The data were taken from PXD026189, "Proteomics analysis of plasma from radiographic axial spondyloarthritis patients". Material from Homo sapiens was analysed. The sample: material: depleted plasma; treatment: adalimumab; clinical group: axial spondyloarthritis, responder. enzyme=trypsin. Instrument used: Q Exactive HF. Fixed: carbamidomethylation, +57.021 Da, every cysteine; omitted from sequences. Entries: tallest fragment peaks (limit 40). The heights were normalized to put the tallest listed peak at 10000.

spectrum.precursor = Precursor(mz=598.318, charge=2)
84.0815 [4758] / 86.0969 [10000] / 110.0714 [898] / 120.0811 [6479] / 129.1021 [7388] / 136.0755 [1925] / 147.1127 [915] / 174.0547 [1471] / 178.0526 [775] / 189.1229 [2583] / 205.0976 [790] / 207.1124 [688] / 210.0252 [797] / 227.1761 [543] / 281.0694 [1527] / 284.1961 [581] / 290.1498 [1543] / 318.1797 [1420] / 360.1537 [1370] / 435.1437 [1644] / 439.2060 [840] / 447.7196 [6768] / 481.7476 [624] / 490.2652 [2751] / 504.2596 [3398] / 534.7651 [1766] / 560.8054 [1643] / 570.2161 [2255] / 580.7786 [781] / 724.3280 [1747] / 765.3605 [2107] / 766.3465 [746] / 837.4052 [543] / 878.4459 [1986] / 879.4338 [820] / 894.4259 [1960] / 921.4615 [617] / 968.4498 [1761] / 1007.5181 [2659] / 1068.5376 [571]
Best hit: KAEEEHLGILG - very strong, 99%
Modifications: none | Matched intensity: 45% | Cleavages seen: 5 of 10 | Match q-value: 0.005 | Precursor neutral mass: 1194.621 Da | Cleavage: one end was not made by the enzyme
Peak identities: 189.1229 [y2 +LG], 724.3280 [b6], 837.4052 [b7 +L], 894.4259 [b8 +G], 447.7196 [b8^2+], 1007.5181 [b9 +I], 504.2596 [b9^2+], 560.8054 [b10^2+ +L], 284.1961 [y3-18], 439.2060 [b8-17^2+], 84.0815 [immonium K-17], 86.0969 [immonium L/I], 110.0714 [immonium H]